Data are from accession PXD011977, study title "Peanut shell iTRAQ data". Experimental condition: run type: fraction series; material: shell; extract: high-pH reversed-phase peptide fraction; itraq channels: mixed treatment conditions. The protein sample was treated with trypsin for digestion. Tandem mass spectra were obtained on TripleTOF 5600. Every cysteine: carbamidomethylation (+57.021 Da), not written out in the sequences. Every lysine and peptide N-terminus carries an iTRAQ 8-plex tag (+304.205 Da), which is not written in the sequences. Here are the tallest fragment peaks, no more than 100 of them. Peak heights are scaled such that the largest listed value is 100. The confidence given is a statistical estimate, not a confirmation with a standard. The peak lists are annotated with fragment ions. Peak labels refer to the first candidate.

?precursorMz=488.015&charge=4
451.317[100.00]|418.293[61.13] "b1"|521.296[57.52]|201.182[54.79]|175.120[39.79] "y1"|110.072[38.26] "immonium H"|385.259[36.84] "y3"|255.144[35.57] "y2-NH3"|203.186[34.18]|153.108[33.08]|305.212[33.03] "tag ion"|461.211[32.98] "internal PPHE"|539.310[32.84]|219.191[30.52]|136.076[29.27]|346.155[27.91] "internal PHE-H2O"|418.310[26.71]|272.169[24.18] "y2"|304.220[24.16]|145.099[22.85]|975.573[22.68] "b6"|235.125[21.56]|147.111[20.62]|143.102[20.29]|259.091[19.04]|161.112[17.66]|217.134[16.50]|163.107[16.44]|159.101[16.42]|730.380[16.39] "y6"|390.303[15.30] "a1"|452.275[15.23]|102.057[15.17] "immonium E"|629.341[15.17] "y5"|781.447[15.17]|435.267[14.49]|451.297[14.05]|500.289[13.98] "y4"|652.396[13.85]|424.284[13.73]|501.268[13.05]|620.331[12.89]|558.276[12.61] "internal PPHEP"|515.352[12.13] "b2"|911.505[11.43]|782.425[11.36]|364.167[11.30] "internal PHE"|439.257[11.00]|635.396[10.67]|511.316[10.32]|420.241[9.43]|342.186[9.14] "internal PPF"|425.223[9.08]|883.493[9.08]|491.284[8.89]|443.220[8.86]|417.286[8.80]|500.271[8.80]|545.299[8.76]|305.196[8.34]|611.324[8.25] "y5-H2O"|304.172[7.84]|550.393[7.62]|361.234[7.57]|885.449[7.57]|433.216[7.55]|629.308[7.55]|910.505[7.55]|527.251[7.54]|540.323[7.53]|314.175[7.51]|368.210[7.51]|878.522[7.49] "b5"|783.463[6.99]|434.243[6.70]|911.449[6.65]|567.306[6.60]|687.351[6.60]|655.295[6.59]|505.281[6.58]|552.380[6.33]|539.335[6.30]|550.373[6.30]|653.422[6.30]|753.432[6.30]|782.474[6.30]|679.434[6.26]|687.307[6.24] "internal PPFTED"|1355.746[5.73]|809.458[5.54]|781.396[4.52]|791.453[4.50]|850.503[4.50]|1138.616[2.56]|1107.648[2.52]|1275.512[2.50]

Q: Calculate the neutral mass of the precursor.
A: Mass (neutral) 1948.031 Da, computed as (m/z − 1.00728) × 4.

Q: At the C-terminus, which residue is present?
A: R = arginine.

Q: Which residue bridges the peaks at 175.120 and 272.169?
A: Gap 97.049: proline (P), residue mass 97.053.

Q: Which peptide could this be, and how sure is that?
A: IPPHEPPFTEDLPR
Probability correct: 99%

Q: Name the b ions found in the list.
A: b1, b2, b5 and b6.

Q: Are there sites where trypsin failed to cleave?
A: No missed cleavages.

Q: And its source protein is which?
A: PRISE-like Rossmann-fold domain-containing protein (Ahy_A05g022481, A0A445D0U4), residues 192 to 205.

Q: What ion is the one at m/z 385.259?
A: It is y3 at m/z 385.259: the last 3 residues (LPR), charge 1+.